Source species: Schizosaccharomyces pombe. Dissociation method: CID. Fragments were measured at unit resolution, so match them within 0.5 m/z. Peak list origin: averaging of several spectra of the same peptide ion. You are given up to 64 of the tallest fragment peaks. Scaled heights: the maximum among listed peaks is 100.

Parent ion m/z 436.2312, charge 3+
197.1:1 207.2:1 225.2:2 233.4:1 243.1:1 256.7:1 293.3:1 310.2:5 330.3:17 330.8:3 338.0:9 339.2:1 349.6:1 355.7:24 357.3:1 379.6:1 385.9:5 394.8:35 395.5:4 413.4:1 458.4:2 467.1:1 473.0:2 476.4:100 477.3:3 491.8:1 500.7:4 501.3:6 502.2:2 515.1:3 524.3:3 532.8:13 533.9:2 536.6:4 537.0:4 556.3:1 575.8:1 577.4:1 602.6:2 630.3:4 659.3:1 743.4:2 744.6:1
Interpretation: ELIYEFVHTR
Match confidence: 0.99
Alternative assignments: none close
Chemical formula: C61H91N15O17
Intensity explained: 77%
Cleavages seen: 4 of 9
Taxon: Schizosaccharomyces pombe
Annotation: {"y5^2": 330.3, "b3-H2O": 338.0, "y8^3": 355.7, "y6-H2O^2": 385.9, "y6^2": 394.8, "y7^2": 476.4, "b4-H2O": 501.3, "b4-H2O isotope": 502.2, "y8^2": 532.8, "b5-H2O": 630.3}